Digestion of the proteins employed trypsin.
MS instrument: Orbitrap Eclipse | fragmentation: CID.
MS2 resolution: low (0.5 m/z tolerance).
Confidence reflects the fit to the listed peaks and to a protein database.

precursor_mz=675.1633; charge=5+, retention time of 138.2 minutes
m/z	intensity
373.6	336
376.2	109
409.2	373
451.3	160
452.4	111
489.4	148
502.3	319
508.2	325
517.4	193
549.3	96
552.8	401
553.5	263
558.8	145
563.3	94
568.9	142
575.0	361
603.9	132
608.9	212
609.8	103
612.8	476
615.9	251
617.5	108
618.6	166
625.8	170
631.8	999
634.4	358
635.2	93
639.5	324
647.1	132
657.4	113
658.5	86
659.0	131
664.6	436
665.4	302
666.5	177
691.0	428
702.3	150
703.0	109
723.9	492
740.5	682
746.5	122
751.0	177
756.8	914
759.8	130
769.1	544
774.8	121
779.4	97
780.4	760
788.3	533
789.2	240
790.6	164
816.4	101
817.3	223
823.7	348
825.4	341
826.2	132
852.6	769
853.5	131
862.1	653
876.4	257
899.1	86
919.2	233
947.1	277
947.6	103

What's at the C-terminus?
K = lysine.

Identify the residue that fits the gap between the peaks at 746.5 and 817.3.
Gap: 70.8 | Match: alanine (A) | Residue mass: 71.0

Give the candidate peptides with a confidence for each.
(+304.21)-ALQEASEAYLVGLFEDTNLC(+57.02)AIHAK(+304.21)
Estimated confidence: firm
Close rivals: nothing close

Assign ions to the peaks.
376.2 = b1 | 451.3 = y1 | 489.4 = b2 | 612.8 = y13^3 | 617.5 = b3 | 631.8 = y14^3 | 746.5 = b4 | 769.1 = b12^2 | 817.3 = b5 | 823.7 = y19^3 | 825.4 = b13^2 or y5-H2O | 852.6 = y20^3 | 862.1 = y12^2 | 899.1 = b14^2 | 947.1 = y14^2

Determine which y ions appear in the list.
y1, y12, y13, y14, y19 and y20.

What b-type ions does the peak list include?
b1, b2, b3, b4, b5, b12 and b14.

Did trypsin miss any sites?
Missed cleavages: none.